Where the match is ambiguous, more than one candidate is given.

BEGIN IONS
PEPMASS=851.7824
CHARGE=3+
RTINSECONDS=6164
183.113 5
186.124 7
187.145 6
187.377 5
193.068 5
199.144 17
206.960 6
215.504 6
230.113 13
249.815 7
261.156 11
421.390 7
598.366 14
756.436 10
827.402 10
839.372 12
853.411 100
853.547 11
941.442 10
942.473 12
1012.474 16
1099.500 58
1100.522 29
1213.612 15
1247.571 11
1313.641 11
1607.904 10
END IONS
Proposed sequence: KVGGKEEITQVATISANSDH(+57.02)NIGK (prob. 0.25) or KVGGKEEITQVATISANSD(+57.02)HNIGK (prob. 0.05) or KVGGKEEITQVATISANSDHNIGK(+57.02) (prob. 0.05)
Precursor neutral mass: 2552.325 Da
Interpreted peaks for the leading candidate:
- 1099.500: y10
- 1012.474: y9
- 1313.641: y12
- 941.442: y8
- 827.402: y7
- 186.124: y2-18

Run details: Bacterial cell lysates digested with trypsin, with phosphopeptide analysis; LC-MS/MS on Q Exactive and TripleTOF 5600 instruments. Sample details: organism: Helicobacter pylori. The digestion used trypsin.